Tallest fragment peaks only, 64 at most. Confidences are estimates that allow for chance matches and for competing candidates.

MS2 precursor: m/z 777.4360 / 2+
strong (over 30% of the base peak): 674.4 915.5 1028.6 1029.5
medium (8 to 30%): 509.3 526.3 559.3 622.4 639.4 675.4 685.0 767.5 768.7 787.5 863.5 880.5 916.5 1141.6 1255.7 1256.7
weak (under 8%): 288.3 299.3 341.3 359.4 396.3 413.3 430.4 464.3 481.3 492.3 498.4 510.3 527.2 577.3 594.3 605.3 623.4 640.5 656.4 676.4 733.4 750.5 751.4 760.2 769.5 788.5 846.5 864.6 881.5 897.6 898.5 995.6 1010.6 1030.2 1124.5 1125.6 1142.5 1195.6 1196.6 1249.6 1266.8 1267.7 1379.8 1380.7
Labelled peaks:
288.3 y2
359.4 y3
430.4 y4
559.3 y5
674.4 y6
787.5 y7
915.5 y8
1028.6 y9
1141.6 y10
1255.7 y11
685.0 y12++
299.3 b3
526.3 b5
639.4 b6
767.5 b7
880.5 b8
995.6 b9
1195.6 b11
1266.8 b12
1379.8 b13
341.3 y3-H2O
656.4 y6-H2O
898.5 y8-NH3
1010.6 y9-H2O
396.3 b4-NH3
509.3 b5-NH3
622.4 b6-NH3
750.5 b7-NH3
863.5 b8-NH3
1249.6 b12-NH3
498.4 a5
510.3 b5-NH3 M+1
527.2 b5 M+1
623.4 b6-NH3 M+1
640.5 b6 M+1
675.4 y6 M+1
751.4 b7-NH3 M+1
788.5 y7 M+1
864.6 b8-NH3 M+1
881.5 b8 M+1
916.5 y8 M+1
1029.5 y9 M+1
1142.5 y10 M+1
1256.7 y11 M+1
1267.7 b12 M+1
1380.7 b13 M+1
Top hit: ANINIIQIDEAALR (0.99)
Intensity explained: 88%; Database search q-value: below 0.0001; Precursor neutral mass: 1552.857 Da

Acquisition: Species listed for the study: Bathymodiolus thermophilus and Bathymodiolus azoricus. Experimental condition: material: gill tissue. The digest was prepared with trypsin. MS2 resolution: low (0.5 m/z tolerance).